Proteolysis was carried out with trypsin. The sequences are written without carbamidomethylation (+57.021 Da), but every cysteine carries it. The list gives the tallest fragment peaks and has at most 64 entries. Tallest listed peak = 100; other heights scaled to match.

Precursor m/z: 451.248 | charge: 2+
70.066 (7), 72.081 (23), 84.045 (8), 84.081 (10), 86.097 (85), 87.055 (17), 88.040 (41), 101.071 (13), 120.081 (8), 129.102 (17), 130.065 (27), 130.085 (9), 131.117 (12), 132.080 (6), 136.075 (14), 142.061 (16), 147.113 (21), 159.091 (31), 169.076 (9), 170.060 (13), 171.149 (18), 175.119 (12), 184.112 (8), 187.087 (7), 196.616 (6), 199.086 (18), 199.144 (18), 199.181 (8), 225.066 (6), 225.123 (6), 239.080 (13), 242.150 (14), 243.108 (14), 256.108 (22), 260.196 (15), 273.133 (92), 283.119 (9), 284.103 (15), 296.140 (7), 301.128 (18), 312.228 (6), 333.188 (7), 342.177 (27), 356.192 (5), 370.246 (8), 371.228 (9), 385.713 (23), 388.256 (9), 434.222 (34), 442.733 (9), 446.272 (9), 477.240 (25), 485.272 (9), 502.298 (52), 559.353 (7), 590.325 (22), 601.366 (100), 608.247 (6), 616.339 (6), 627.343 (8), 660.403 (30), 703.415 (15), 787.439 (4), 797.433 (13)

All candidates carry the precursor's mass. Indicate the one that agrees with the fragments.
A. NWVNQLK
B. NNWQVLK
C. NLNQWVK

A; NWVNQLK. b and y ions that find a matching peak: 7 for A, 3 for B and 3 for C.

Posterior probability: 99%
Peak identities: {"72.081": "immonium V", "84.045": "immonium Q-NH3", "84.081": "immonium K-NH3", "86.097": "immonium L/I", "87.055": "a1", "101.071": "immonium Q", "129.102": "y1-H2O", "130.085": "y1-NH3", "147.113": "y1", "159.091": "immonium W", "242.150": "int(QL)", "243.108": "int(NQ)", "260.196": "y2", "273.133": "a2", "283.119": "b2-H2O", "284.103": "b2-NH3", "301.128": "b2", "342.177": "int(VNQ)", "356.192": "int(NQL)", "370.246": "y3-H2O", "371.228": "y3-NH3", "385.713": "y6-NH3++", "388.256": "y3", "442.733": "prec-NH3++", "485.272": "y4-NH3", "502.298": "y4", "601.366": "y5", "787.439": "y6"}